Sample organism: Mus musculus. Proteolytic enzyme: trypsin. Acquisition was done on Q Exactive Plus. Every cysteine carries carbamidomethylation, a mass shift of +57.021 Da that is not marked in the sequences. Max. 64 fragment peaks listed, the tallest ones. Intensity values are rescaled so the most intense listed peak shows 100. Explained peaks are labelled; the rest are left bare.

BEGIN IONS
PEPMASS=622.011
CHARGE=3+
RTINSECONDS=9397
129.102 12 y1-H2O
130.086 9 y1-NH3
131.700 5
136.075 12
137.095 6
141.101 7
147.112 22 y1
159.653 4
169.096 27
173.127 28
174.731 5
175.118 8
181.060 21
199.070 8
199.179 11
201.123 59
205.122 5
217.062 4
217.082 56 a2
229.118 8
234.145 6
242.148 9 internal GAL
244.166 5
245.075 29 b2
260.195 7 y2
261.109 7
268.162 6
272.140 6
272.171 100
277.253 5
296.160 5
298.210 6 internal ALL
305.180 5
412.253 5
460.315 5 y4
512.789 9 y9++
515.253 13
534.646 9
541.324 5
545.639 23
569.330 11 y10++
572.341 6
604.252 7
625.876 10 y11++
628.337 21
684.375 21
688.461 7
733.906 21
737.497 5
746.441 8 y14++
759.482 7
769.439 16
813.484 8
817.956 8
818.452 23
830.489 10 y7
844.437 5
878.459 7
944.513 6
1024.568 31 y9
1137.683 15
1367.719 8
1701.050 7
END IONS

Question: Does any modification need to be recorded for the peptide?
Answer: No.

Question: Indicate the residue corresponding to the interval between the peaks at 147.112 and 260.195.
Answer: The difference is 113.083, which corresponds to leucine or isoleucine (L/I), residue mass 113.084.

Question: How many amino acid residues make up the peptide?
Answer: Length: 17 residues.

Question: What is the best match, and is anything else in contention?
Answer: DEQGALLLGHELQSLLK - secure

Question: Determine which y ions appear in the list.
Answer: y1, y2, y4, y7, y9, y10, y11 and y14.

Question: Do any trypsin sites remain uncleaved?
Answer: None present.

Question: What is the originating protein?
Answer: High mobility group protein 2-like 1 (Hmgxb4, Q80Y32), residues 230 to 246.

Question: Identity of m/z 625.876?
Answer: m/z 625.876 corresponds to y11++, i.e. the last 11 residues (LLGHELQSLLK), charge 2+.